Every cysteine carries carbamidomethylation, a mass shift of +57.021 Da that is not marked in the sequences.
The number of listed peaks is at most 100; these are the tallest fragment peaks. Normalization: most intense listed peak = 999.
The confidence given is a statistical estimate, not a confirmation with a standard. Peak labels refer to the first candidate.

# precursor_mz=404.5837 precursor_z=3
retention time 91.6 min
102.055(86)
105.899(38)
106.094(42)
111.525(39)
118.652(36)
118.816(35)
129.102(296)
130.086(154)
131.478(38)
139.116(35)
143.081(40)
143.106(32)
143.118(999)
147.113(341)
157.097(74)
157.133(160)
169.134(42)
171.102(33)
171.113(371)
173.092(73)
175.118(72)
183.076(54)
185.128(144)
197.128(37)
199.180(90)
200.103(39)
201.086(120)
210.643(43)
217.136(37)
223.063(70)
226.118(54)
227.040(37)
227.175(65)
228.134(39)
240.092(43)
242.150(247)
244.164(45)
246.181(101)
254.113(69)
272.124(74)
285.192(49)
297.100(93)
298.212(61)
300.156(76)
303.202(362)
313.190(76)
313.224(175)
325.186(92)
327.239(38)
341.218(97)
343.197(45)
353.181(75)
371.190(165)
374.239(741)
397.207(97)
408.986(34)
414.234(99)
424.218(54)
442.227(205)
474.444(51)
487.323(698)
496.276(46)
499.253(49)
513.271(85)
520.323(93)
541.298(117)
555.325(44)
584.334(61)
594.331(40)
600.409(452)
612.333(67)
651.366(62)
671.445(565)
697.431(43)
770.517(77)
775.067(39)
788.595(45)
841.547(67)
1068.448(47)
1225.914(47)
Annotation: 143.118 [a2+], 374.239 [y4+], 487.323 [y5+], 671.445 [y7+], 600.409 [y6+], 171.113 [b2+], 303.202 [y3+], 147.113 [y1+], 129.102 [y1-H2O+], 242.150 [internal AAV], 442.227 [b5+], 371.190 [b4+], 157.133 [internal AL-CO], 130.086 [y1-NH3+], 185.128 [internal AL], 201.086 [internal EA], 541.298 [b6+], 246.181 [y2+], 414.234 [a5+], 341.218 [internal LAGV], 199.180 [internal LL-CO], 102.055 [E immonium], 770.517 [y8+], 300.156 [b3+], 353.181 [b4-H2O+], 157.097 [internal GV], 272.124 [internal EAA], 173.092 [internal EA-CO], 254.113 [internal EAA-H2O], 612.333 [b7+], 841.547 [y9+], 227.175 [internal LL], 298.212 [internal ALL], 183.076 [internal EA-H2O], 424.218 [b5-H2O+], 285.192 [y3-H2O+], 343.197 [a4+], 244.164 [y5++], 143.081 [internal AA], 594.331 [b7-H2O+], 228.134 [internal AGV]
Proposed sequence: GLEAAVALLAGVK - 0.99
Mods: none
Molecular formula: C55H98N14O16
Monoisotopic mass: 1210.7285 Da
Precursor mass error: +0.6 ppm
Matched intensity: 79%
Bonds covered: 11 of 12
Order not shown by the fragments: G1-L2

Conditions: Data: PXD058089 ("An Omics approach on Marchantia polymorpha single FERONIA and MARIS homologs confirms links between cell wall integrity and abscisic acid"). Source species: Marchantia polymorpha. Thalli with rhizoids ground, urea/DTT extraction, chloroform-methanol precipitation, trypsin digest; pooled library SCX StageTip fractionation; EASY-nLC 1200 C18 nanoLC, Q Exactive Plus, data-dependent Top15 HCD. Sample details: run type: fraction series; material: thallus with rhizoids; pooled conditions: Tak-1, Tak-2, Mpfer-1, Mpmri-1; extract: strong cation exchange fractionation; fraction: SCX fraction 8. Protein cleavage by trypsin. Mass spectrometer: Q Exactive Plus. Fragmentation method: HCD.